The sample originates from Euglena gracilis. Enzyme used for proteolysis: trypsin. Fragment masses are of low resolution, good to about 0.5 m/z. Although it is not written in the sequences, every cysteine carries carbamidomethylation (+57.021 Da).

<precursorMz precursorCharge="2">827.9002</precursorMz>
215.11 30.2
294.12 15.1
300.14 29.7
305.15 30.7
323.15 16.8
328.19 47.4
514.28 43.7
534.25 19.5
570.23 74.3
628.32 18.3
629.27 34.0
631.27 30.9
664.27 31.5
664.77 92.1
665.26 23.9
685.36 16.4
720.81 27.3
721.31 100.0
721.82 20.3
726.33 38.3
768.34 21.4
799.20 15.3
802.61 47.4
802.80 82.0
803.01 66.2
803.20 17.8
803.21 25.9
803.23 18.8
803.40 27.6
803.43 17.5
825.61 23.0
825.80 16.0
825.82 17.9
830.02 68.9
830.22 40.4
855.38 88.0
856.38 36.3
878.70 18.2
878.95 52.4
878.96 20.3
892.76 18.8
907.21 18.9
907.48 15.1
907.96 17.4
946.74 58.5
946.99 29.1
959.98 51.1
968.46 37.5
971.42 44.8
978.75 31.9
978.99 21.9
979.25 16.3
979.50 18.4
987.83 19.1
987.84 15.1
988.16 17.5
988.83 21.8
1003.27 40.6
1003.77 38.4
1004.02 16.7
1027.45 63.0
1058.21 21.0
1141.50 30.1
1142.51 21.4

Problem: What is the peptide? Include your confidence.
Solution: TIIWNGPM[Oxidation]GVFEM[Oxidation]K [confident]

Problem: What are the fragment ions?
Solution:
ion	m/z
b2	215.11
y2	294.12
a3	300.14
b3	328.19
b4	514.28
y4	570.23
b5	628.32
y11^2+	664.77
b6	685.36
y12^2+	721.31
y6	726.33
b9-H2O	968.46
y9	1027.45
y10	1141.50
y10 isotope	1142.51

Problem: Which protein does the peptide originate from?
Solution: Phosphoglycerate kinase (PGKP, Q66PT3), residues 62 to 75.

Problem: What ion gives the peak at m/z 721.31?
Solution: m/z 721.31 represents y12^2+, namely the last 12 residues (IWNGPMGVFEMK), charge 2+.